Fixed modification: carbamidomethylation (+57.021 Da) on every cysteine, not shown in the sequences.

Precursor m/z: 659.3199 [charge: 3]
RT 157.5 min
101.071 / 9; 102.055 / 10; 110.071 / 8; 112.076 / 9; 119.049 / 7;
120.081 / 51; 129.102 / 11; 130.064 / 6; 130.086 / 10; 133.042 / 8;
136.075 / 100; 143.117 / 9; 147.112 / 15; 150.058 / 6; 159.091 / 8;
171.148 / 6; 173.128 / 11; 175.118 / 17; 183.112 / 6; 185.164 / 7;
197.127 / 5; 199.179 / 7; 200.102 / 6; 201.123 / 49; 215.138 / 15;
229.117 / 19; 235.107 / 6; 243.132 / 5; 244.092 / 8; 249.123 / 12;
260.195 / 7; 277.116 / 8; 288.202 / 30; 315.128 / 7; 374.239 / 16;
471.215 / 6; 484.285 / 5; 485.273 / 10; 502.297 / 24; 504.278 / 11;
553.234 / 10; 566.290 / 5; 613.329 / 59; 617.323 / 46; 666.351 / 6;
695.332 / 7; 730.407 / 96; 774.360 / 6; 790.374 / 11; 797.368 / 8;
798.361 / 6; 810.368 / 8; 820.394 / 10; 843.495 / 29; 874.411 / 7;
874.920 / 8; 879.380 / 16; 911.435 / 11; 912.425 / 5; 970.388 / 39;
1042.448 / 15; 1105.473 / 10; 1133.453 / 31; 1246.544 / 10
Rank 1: DLLSHEDCYILDQGGLK
Confidence: 99%
Not ruled out: nothing close
PTMs: only the fixed ones
Elemental formula: C85H134N22O30S
Bonds covered: 13 of 16
Source protein: Villin-1 (VIL1, P09327)
Residues: 278-294
Observed mass: 1974.938 Da
Order taken from the database: D1-L2, L3-S4
Assignments: imm. Y = 136.075 | y7 = 730.407 | a2 = 201.123 | y6 = 617.323 | b8 = 970.388 | b9 = 1133.453 | y8 = 843.495 | y5 = 502.297 | b2 = 229.117 | y4 = 374.239 | y1 = 147.112 | y1-H2O = 129.102 | y5-NH3 = 485.273 | y1-NH3 = 130.086 | imm. E = 102.055 | b10 = 1246.544 | imm. Q = 101.071 | y15++ iso1 = 874.920 | b7 = 810.368 | imm. C(cam) = 133.042 | int(DQ) = 244.092 | imm. H = 110.071 | y15++ = 874.411 | b6 = 695.332 | y2 = 260.195 | y13++ = 774.360 | b5 = 566.290

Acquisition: Sample from Homo sapiens. The sample: material: colorectal tissue, microdissected cells (FFPE); clinical group: cancer. Fragmentation mode: HCD.